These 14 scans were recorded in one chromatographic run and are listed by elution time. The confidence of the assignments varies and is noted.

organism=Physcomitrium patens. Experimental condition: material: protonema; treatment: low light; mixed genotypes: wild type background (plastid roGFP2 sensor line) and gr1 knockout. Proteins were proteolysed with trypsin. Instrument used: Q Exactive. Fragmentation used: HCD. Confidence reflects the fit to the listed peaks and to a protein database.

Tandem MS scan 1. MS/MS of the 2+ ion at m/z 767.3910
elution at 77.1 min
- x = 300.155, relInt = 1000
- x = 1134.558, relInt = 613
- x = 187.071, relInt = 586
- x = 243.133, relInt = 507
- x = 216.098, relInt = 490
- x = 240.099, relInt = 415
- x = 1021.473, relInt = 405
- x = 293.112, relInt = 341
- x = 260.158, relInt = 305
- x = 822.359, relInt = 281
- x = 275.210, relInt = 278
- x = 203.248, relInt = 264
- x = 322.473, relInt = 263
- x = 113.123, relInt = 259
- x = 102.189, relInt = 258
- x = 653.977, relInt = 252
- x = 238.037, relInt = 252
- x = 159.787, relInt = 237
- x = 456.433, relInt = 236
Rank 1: EGLVLEETEEEKK at M+1 (0.90)
Chemical formula: C65H109N15O27; Backbone bonds with an ion: 5 of 12
Peak assignments: b2 = 187.071, y2 = 275.210, b3 = 300.155, y8 = 1021.473, y9 = 1134.558

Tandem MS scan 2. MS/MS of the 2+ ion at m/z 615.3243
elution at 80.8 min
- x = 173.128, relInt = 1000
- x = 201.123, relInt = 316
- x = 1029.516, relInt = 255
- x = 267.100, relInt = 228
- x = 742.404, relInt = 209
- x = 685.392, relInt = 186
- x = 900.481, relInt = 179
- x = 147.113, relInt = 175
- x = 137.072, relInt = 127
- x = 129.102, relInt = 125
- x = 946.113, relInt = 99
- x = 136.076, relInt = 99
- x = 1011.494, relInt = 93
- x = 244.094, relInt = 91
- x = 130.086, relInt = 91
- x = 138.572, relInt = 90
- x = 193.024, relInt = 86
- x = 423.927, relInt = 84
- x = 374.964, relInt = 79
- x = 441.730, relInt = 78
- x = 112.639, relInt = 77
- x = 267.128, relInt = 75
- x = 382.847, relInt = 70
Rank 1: SIEGTGPDGGIVK (0.90)
Chemical formula: C52H88N14O20; Backbone bonds with an ion: 5 of 12
Peak assignments: y1-H2O = 129.102, y1-NH3 = 130.086, y1 = 147.113, a2 = 173.128, b2 = 201.123, y10-H2O²⁺ = 441.730, y7 = 685.392, y8 = 742.404, y10 = 900.481, y11-H2O = 1011.494, y11 = 1029.516

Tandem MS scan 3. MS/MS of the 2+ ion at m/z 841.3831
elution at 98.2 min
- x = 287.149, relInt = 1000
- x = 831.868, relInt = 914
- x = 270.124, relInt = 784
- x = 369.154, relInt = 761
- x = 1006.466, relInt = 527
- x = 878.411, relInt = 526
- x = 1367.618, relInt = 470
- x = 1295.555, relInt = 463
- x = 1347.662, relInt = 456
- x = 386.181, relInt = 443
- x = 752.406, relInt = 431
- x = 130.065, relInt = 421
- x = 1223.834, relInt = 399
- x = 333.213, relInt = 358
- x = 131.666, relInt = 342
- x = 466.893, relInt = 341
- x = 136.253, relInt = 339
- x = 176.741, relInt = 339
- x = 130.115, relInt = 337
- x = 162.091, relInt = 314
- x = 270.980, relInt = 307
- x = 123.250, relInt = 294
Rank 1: QWAAAM[Oxidation]QDDVTDSVK at M+1 (0.85)
Chemical formula: C70H109N19O27S; Backbone bonds with an ion: 4 of 14
Peak assignments: a2 = 287.149, y3 = 333.213, b3-NH3 = 369.154, b3 = 386.181, precursor-H2O²⁺ = 831.868, y8 = 878.411, y9 = 1006.466, y12 = 1295.555

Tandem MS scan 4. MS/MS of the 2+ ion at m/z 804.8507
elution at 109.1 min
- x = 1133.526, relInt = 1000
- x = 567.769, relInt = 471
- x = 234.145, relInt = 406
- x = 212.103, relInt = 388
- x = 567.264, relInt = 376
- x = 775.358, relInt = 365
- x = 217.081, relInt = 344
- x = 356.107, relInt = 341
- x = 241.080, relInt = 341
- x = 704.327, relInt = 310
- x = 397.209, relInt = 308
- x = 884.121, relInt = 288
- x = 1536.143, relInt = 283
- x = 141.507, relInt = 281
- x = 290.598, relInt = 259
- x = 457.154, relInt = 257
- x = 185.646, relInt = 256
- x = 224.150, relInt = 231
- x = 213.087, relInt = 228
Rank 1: EEDTPNFAGSYYSK at M+1 (0.90)
Chemical formula: C71H98N16O27; Backbone bonds with an ion: 5 of 13
Peak assignments: internal-PN = 212.103, internal-DT = 217.081, y2 = 234.145, b2-H2O = 241.080, b3-H2O = 356.107, y3 = 397.209, b4-H2O = 457.154, y10²⁺ = 567.264, y10²⁺ 13C = 567.769, y6 = 704.327, y7 = 775.358, y10 = 1133.526

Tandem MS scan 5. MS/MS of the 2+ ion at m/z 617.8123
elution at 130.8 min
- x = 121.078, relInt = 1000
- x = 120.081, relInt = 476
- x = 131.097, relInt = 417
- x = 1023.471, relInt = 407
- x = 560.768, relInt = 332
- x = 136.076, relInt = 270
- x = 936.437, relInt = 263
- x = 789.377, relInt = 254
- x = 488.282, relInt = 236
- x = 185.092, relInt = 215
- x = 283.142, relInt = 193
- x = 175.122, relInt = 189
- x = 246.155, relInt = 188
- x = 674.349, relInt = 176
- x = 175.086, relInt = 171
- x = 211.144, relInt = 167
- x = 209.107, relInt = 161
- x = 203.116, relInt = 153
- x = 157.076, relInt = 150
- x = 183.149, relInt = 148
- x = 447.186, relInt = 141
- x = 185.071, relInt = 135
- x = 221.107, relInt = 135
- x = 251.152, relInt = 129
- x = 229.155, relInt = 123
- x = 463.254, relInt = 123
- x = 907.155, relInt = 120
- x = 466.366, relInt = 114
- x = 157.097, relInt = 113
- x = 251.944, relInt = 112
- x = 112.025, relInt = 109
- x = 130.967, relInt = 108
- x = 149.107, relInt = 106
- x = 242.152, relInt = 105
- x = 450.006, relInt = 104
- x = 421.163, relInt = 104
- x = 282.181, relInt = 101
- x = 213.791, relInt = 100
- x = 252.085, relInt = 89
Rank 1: LPSFDADIEAR at M+1 (0.99)
Chemical formula: C54H84N14O19; Backbone bonds with an ion: 8 of 10
Peak assignments: imm. F = 120.081, y1 = 175.122, a2 = 183.149, b2 = 211.144, y2 = 246.155, internal-PSFD = 447.186, y4 = 488.282, y10²⁺ = 560.768, y6 = 674.349, y7 = 789.377, y8 = 936.437, y9 = 1023.471

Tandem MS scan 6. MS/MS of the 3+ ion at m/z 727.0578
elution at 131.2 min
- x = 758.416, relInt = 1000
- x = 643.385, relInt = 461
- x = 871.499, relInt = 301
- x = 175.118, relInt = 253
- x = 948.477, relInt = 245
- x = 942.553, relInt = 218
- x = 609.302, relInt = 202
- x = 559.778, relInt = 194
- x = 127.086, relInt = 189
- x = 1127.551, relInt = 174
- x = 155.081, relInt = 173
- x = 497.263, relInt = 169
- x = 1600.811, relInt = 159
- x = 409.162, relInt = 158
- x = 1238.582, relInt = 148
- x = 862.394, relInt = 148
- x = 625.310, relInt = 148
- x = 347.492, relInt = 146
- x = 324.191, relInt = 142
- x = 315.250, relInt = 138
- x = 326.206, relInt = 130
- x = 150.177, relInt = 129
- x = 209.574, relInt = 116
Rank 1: VM[Oxidation]IHQPLGGAGGTAIDGALQVR at M+2 (0.90)
Chemical formula: C93H157N29O29S; Backbone bonds with an ion: 7 of 21
Peak assignments: y1 = 175.118, b4 = 497.263, b13-H2O²⁺ = 609.302, b5 = 625.310, y6 = 643.385, y7 = 758.416, y8 = 871.499, y9 = 942.553

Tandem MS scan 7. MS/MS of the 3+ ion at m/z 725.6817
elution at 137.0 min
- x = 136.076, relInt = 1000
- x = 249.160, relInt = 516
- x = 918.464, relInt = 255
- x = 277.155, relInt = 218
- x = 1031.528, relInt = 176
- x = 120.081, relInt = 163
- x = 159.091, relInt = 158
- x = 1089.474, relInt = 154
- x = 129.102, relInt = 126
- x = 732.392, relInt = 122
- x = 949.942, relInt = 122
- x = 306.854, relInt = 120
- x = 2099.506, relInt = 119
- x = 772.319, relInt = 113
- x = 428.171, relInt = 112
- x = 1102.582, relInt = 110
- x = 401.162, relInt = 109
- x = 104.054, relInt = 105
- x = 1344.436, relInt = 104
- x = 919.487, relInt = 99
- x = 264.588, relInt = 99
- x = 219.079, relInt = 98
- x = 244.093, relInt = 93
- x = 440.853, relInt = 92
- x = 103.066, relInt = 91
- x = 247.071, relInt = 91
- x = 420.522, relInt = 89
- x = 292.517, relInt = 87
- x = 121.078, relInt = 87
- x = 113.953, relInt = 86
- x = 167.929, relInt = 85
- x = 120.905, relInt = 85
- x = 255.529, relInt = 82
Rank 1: IYSMNEGNYALWDDNLKK at M+1 (0.45); else IYSMN[Deamidated]EGNYALWDDNLKK (0.05); else IYSMNEGN[Deamidated]YALWDDNLKK (0.05)
The 1 Da shift has two readings: isotope or deamidation.
Peak assignments (first sequence): imm. M = 104.054, y1-H2O = 129.102, imm. Y = 136.076, imm. W = 159.091, internal-SM = 219.079, internal-NE = 244.093, a2 = 249.160, b2 = 277.155, y6 = 732.392, y7 = 918.464, y9 = 1102.582

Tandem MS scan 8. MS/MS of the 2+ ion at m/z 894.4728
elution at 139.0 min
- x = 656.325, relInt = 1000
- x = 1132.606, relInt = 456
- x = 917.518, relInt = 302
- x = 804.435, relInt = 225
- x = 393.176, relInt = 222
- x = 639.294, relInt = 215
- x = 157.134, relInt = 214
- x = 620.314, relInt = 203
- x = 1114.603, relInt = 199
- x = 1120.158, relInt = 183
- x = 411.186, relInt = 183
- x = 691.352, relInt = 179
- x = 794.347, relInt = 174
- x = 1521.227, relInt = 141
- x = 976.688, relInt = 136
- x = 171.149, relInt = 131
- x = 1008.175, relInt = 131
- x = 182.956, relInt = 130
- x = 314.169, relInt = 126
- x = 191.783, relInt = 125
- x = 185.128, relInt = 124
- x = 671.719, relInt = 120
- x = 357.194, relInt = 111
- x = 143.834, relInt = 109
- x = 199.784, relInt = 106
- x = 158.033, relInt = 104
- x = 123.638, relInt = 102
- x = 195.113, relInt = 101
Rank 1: GGGPTHLAILSQPPDTIN (0.90)
Chemical formula: C78H126N22O26; Backbone bonds with an ion: 5 of 17
Peak assignments: internal-LA-CO = 157.134, internal-LA = 185.128, internal-PP = 195.113, internal-PPDT = 411.186, b7 = 620.314, y6-NH3 = 639.294, y6 = 656.325, b8 = 691.352, b9 = 804.435, b10 = 917.518, b12-H2O = 1114.603, b12 = 1132.606

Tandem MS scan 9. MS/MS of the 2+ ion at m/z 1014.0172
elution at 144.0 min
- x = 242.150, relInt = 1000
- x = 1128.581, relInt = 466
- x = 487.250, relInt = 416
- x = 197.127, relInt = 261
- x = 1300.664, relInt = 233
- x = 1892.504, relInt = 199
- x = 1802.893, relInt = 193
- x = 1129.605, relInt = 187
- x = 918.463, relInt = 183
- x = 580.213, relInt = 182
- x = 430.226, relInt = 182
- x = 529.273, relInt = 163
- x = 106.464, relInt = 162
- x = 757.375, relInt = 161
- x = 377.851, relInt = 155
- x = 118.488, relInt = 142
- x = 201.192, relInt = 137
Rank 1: AAVIGDTVGDPLKDTSGPSLN (0.90)
Chemical formula: C86H143N23O33; Backbone bonds with an ion: 6 of 20
Peak assignments: b3 = 242.150, y4 = 430.226, y5 = 487.250, y9 = 918.463, y11 = 1128.581, y13 = 1300.664

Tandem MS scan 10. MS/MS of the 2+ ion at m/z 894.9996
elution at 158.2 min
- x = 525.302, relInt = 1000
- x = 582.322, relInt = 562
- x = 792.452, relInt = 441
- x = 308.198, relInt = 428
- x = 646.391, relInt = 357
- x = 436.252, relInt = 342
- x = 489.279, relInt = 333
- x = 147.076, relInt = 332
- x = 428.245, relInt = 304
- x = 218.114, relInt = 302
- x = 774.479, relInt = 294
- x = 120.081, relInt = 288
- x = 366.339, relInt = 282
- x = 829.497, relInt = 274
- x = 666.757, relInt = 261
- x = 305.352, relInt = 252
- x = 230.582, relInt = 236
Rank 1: IIGEVSQAAQPLGPPLAQ (0.90)
Chemical formula: C80H133N21O25; Backbone bonds with an ion: 6 of 17
Peak assignments: y1 = 147.076, y2 = 218.114, internal-PPL = 308.198, y4 = 428.245, y5 = 525.302, y6 = 582.322, y8 = 792.452

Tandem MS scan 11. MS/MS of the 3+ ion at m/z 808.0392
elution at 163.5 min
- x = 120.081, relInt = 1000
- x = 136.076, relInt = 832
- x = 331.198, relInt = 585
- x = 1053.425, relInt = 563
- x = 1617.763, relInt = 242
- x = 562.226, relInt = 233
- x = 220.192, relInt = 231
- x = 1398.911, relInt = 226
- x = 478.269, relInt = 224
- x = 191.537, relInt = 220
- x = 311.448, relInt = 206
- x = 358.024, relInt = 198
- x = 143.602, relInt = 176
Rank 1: NVAAGM[Oxidation]TGGLGYFLDEDDTFPSK at M+1 (0.60)
Peak assignments: imm. F = 120.081, imm. Y = 136.076, y3 = 331.198, y4 = 478.269, y9 = 1053.425

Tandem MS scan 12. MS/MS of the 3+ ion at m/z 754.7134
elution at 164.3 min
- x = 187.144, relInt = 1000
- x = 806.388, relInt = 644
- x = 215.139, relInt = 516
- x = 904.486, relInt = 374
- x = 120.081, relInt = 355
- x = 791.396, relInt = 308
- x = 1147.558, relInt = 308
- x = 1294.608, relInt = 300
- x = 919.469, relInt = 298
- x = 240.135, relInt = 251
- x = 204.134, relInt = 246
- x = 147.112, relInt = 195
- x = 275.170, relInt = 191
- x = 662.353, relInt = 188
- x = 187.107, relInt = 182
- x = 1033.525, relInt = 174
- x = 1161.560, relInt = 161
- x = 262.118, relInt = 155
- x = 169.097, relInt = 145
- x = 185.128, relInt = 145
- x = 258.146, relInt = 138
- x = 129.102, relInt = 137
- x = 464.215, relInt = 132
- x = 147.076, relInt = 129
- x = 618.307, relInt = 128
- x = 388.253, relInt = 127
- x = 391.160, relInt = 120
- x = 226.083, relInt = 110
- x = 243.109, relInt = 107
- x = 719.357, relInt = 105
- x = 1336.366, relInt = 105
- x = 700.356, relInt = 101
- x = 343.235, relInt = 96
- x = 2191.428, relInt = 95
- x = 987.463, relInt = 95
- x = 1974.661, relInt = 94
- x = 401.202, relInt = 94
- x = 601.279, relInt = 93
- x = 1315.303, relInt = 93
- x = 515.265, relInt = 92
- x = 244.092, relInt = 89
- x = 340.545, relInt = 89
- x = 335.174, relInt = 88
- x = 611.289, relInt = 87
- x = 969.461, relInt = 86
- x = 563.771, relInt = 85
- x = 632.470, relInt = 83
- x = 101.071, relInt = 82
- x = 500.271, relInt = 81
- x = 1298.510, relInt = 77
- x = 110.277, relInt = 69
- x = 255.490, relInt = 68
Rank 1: VSALEAESEALNQLSTDDLAGK at M+1 (0.99)
Chemical formula: C94H157N25O39; Backbone bonds with an ion: 14 of 21
Peak assignments: imm. Q = 101.071, y1-H2O = 129.102, y1 = 147.112, b2-H2O = 169.097, b2 = 187.107, y2 = 204.134, b3-H2O = 240.135, b3 = 258.146, y3 = 275.170, y4 = 388.253, internal-SALE = 401.202, b5 = 500.271, y10-H2O²⁺ = 515.265, y6-NH3 = 601.279, y6 = 618.307, b7 = 700.356, y7 = 719.357, y8 = 806.388, y9 = 919.469, b10-H2O = 969.461, b10 = 987.463, y11 = 1161.560

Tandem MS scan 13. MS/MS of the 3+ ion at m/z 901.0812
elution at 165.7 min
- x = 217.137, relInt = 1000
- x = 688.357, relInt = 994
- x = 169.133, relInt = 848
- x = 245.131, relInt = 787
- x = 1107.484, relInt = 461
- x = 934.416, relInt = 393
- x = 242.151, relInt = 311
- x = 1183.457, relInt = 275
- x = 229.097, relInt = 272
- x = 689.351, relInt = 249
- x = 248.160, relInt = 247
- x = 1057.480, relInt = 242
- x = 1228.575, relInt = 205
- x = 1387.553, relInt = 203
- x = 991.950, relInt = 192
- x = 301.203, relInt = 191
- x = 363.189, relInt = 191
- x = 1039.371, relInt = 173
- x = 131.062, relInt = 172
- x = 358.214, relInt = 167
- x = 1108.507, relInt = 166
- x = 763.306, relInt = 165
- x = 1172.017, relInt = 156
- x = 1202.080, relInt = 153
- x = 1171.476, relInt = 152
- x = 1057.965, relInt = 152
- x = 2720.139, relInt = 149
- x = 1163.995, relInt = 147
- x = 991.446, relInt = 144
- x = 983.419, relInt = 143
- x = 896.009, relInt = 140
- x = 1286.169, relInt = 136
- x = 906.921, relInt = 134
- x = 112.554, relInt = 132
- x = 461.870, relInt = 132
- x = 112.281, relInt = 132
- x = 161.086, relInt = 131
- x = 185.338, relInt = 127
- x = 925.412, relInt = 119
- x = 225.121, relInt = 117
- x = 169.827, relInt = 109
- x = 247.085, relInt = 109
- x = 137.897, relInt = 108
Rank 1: LMIQTMNPADEDKFDFDPLDDTK at M+2 (0.85)
Chemical formula: C117H179N27O42S2; Backbone bonds with an ion: 8 of 22
Peak assignments: a2 = 217.137, internal-IQ = 242.151, b2 = 245.131, y2 = 248.160, b3 = 358.214, y3 = 363.189, y6 = 688.357, y16-H2O²⁺ = 925.412, y16²⁺ = 934.416, y17²⁺ = 991.446, y17²⁺ 13C = 991.950, y19²⁺ = 1107.484

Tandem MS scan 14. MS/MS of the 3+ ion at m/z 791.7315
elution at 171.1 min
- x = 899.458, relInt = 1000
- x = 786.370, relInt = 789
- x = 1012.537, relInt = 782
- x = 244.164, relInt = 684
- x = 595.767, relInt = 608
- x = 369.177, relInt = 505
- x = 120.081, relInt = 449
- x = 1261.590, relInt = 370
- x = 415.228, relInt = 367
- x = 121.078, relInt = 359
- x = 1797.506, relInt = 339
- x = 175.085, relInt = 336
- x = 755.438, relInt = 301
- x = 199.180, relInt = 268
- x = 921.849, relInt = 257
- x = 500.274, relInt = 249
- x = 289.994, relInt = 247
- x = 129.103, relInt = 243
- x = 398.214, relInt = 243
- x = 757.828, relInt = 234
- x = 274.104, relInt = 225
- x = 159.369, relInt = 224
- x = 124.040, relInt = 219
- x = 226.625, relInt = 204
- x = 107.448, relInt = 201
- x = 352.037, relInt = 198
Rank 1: N[Deamidated]GTIIQFDDNAAVIINQEGNPK at M+1 (0.90)
Chemical formula: C102H162N28O37; Backbone bonds with an ion: 7 of 21
Peak assignments: imm. F = 120.081, y1-H2O = 129.103, y2 = 244.164, b3 = 274.104, b4-H2O = 369.177, y4 = 415.228, b5 = 500.274, y7 = 786.370, y8 = 899.458, y9 = 1012.537